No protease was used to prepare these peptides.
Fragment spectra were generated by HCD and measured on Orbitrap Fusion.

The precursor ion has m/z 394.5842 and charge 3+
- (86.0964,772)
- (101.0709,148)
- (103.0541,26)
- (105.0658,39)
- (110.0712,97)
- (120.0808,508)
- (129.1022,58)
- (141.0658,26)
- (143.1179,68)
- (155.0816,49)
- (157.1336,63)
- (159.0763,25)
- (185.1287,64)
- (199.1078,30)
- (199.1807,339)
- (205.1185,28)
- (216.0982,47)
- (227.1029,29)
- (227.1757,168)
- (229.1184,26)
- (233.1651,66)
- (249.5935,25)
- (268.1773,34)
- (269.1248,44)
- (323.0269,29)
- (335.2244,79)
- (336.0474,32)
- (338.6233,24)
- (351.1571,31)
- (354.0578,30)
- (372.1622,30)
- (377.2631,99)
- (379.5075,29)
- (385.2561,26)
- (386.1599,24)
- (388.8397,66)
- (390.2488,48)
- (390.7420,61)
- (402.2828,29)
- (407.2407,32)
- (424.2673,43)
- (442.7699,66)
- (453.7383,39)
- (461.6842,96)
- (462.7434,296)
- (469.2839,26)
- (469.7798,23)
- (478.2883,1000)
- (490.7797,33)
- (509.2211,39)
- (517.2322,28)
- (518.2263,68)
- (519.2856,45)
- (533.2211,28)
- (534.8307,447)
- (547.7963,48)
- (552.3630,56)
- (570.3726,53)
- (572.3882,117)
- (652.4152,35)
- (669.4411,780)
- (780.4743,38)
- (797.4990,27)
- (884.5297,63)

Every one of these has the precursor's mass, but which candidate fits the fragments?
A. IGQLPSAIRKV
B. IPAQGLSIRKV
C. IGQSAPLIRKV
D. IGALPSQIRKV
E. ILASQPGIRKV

E, namely ILASQPGIRKV. Compare the matched b and y ions: 3 for A, 3 for B, 3 for C, 3 for D and 10 for E.

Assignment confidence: 0.99
Peak identities:
L/I immonium 86.0964
Q immonium 101.0709
internal-AS-H2O 141.0658
internal-PG 155.0816
internal-LA-CO 157.1336
internal-AS 159.0763
internal-LA 185.1287
a2 199.1807
internal-SQ 216.0982
b2 227.1757
y6(2+) 335.2244
y3-NH3 385.2561
y7-NH3(2+) 390.7420
y3 402.2828
internal-PGIR 424.2673
y8(2+) 442.7699
y9-H2O(2+) 469.2839
y9-NH3(2+) 469.7798
y9(2+) 478.2883
y10(2+) 534.8307
internal-PGIRK 552.3630
y5 572.3882
y6-NH3 652.4152
y6 669.4411
y7 797.4990
y8 884.5297